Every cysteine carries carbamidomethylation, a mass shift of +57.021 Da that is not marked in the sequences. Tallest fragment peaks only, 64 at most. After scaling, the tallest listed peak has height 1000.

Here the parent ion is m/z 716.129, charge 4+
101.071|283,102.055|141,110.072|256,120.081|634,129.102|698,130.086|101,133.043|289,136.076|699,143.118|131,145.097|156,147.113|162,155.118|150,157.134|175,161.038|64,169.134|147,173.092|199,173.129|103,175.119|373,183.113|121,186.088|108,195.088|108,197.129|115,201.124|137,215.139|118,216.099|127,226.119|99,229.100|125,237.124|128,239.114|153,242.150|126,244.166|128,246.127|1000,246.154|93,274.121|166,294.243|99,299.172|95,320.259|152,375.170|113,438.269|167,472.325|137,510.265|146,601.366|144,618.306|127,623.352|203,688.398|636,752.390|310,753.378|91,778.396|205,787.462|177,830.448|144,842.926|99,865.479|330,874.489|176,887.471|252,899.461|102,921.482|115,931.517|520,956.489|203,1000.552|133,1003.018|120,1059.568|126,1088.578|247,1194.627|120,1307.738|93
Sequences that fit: {"CLTALQGLYYNKELNSKLELFTSR": "confident"}
Calculated mass: 2860.4793 Da
Backbone bonds with an ion: 12 of 23
Protein match: Cohesin subunit SA-2 (STAG2, Q8N3U4)
Residues: 347-370
Precursor neutral mass: 2860.487 Da
Identified fragments: imm(Q) 101.071; imm(E) 102.055; imm(F) 120.081; a1 133.043; imm(Y) 136.076; y1 175.119; a2 246.127; b2 274.121; LQG internal 299.172; b3 375.170; y4 510.265; y5 623.352; y6 752.390; y7 865.479; y15^2+ 921.482; y16^2+ 1003.018; y17^2+ 1059.568; y10 1194.627; y11 1307.738

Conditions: organism=Homo sapiens. Conditions of this sample: material: peripheral blood mononuclear cells; treatment: inflammatory stimulation plus dexamethasone; extract: nuclear proteins; method: Q Exactive LC-MS/MS. Digestion was done with trypsin. The method of fragmentation was HCD.